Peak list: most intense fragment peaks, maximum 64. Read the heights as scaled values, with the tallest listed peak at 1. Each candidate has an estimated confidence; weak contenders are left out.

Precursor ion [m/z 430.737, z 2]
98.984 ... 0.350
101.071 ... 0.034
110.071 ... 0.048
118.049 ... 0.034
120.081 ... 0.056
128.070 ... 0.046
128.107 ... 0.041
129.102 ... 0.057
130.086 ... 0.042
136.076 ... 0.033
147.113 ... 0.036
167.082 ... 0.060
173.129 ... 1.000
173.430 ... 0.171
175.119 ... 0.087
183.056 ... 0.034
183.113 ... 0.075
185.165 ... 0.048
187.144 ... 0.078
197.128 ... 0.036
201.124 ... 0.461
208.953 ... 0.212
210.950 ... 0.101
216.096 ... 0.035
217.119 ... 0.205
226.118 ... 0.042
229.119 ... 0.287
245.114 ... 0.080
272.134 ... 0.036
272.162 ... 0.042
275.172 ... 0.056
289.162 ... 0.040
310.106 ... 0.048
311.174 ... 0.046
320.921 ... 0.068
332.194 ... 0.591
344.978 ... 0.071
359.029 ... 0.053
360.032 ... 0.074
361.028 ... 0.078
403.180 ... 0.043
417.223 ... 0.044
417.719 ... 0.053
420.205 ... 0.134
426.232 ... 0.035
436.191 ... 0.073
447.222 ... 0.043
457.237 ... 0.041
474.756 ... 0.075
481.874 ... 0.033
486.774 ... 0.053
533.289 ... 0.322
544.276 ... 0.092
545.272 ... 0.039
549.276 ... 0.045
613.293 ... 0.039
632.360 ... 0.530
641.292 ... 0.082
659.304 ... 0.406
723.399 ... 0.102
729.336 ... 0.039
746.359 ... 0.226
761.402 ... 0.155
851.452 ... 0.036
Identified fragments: 175.119 -> y1; 289.162 -> y2; 420.205 -> y3; 533.289 -> y4; 632.360 -> y5; 761.402 -> y6; 229.119 -> b2; 272.134 -> y2-NH3; 403.180 -> y3-NH3; 201.124 -> a2
Proposed sequence: VEVLMNR - near certain
Modifications: none; Elemental formula: C36H65N11O11S; Monoisotopic mass: 859.4586 Da; Backbone bonds with an ion: 6 of 6; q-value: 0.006; Measured neutral mass: 859.459 Da

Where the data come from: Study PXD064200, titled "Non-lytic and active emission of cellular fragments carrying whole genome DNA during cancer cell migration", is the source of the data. Organism of origin: Mus musculus. The protein sample was treated with trypsin for digestion. Acquired on Orbitrap Fusion.